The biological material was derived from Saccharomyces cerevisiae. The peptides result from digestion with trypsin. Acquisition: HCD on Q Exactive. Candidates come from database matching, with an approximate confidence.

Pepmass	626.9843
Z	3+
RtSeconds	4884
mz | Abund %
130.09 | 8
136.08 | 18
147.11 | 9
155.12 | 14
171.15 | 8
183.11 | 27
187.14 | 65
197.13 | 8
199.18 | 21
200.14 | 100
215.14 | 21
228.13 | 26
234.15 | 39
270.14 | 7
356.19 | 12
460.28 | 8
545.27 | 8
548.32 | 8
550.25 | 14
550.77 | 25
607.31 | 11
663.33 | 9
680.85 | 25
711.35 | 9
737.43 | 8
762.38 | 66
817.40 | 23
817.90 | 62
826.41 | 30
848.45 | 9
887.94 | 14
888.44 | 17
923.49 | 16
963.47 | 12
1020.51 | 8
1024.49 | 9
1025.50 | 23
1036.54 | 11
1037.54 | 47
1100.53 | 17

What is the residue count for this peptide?
15 residues.

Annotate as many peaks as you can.
m/z 147.11: y1
m/z 234.15: y2
m/z 550.25: y5
m/z 663.33: y6
m/z 848.45: y7
m/z 963.47: y8
m/z 1100.53: y9
m/z 550.77: y9^2
m/z 607.31: y10^2
m/z 680.85: y11^2
m/z 762.38: y12^2
m/z 826.41: y13^2
m/z 228.13: b2
m/z 356.19: b3
m/z 130.09: y1-NH3
m/z 817.40: y13-H2O^2
m/z 817.90: y13-NH3^2
m/z 200.14: a2
m/z 136.08: immonium Y

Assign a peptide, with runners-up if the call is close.
1. NLQYFIHDK(cam)ISNDSK (highly likely)

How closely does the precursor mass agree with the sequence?
The m/z calculates to 626.9830, so the error is +2.1 ppm.

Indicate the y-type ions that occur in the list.
y1, y2, y5, y6, y7, y8, y9, y10, y11, y12 and y13.